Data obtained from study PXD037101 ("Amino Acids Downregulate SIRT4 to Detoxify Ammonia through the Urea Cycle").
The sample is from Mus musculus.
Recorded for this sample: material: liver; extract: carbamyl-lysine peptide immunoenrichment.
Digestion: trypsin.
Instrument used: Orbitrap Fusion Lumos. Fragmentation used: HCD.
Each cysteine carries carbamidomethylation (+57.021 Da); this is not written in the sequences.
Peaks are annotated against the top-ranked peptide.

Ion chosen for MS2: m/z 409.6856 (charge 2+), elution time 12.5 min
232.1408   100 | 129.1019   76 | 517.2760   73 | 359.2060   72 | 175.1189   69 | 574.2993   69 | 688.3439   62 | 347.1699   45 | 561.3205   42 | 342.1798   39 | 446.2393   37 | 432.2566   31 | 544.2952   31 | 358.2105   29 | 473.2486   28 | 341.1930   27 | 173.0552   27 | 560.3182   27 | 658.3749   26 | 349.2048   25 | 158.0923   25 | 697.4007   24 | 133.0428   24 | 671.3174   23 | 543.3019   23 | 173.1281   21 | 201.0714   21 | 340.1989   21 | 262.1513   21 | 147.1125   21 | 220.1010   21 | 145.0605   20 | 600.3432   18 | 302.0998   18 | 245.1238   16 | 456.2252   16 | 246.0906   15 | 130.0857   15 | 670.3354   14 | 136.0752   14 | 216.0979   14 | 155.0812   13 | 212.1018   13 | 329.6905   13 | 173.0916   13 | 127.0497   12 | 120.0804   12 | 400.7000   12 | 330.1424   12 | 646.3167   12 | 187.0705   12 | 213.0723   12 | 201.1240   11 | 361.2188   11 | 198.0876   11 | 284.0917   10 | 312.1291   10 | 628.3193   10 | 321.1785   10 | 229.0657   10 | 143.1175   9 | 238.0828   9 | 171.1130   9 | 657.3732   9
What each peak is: y1 +R at 175.1189; y2 +G at 232.1408; y3 +D at 347.1699; y4 +V at 446.2393; y5 +A at 517.2760; y6 +E at 646.3167; b2 +DG at 173.0552; b3 +E at 302.0998; y1-NH3 at 158.0923; y3-NH3 at 330.1424; b3-H2O at 284.0917; a2 at 145.0605
Top candidate: DGEAVDGR
Confidence: very high
Close rivals: nothing close
Mods: none | Formula: C31H51N11O15 | Calculated mass: 817.3566 Da | Mass error: +0.0 ppm | Intensity explained: 28% | Cleavages seen: 6 of 7 | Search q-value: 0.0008 | Protein's organism: Mus musculus | Measured neutral mass: 817.357 Da | Residues whose order the peaks leave open: D1-G2
Likely co-fragmented peptide: MNTNPSR, charge 2, m/z 410.19; its peaks: b2 at 246.0906; y2 at 262.1513; y3 at 359.2060; y4 at 473.2486; y5 at 574.2993; y6 at 688.3439